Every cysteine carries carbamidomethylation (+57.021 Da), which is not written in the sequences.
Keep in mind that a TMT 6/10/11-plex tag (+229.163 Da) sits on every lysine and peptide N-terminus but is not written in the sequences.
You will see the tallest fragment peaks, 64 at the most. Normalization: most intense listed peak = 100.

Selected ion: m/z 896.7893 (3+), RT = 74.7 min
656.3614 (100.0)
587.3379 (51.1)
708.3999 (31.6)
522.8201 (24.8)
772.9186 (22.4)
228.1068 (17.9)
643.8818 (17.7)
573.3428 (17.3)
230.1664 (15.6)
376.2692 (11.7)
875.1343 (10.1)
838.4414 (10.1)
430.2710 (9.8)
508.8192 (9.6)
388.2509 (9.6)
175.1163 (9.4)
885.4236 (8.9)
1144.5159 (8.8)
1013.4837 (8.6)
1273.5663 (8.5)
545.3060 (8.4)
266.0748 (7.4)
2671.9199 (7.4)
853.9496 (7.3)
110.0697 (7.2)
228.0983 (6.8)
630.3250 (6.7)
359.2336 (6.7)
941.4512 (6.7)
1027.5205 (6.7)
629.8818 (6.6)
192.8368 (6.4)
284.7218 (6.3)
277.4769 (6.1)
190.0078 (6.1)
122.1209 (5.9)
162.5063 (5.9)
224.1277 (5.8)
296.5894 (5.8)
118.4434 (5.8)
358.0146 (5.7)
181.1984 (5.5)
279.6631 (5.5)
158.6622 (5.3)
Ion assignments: y1+ +R = 175.1163, y3+ +IA = 359.2336, y4+ +A = 430.2710, y6+ +PE = 656.3614, y8+ +ND = 885.4236, y9+ +Q = 1013.4837, y10+ +M = 1144.5159, y11+ +E = 1273.5663, b5++ = 522.8201, b6++ +E = 587.3379, b7++ +L = 643.8818, b8++ +E = 708.3999, b9++ +E = 772.9186, b10++ +M = 838.4414, whole tag = 230.1664
Peptide: DKTLQELEEMQNDPEAIAR, probability 99%
Chemical formula: C108[13C]8H192N28[15N]2O40S | Theoretical neutral mass: 2687.3842 Da | Precursor error: -14.2 ppm | Matched intensity: 60% | Protein: Vacuolar protein sorting-associated protein 37C (Vps37c, Q8R105) | Protein's organism: Mus musculus | Neutral mass: 2687.346 Da | Residues the ladder does not order: D1-Q5, N12-D13, P14-E15, I17-A18

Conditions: The sample comes from Mus musculus. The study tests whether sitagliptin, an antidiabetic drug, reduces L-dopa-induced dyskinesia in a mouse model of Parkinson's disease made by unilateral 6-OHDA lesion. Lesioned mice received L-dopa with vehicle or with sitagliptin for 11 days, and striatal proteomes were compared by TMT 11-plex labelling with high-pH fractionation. The protein sample was treated with trypsin for digestion. Instrument used: Orbitrap Exploris 240. Fragmentation used: HCD.